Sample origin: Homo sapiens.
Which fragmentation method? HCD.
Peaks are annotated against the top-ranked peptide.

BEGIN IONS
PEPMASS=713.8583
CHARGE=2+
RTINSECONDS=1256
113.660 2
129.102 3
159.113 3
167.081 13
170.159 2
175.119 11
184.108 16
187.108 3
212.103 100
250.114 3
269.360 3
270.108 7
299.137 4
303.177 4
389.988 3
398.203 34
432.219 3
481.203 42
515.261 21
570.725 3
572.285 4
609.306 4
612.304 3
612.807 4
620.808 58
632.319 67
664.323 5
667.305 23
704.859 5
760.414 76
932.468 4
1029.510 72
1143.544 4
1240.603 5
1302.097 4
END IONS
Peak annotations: a2 159.113 | y1 175.119 | internal-PN-CO 184.108 | b2 187.108 | internal-PN 212.103 | internal-PGD 270.108 | internal-SPN 299.137 | y2 303.177 | b4 398.203 | internal-PNPGD 481.203 | y9++ 515.261 | y10++ 572.285 | y11++ 620.808 | y5 632.319 | y12++ 664.323 | b7 667.305 | precursor-H2O++ 704.859 | y6 760.414 | y8 932.468 | y9 1029.510 | y11 1240.603
Interpretation: VSPNPGDKPMTQR
Confidence: secure
Share of listed intensity explained: 91% | Bonds covered: 9 of 12 | Species: Homo sapiens | Observed mass: 1425.702 Da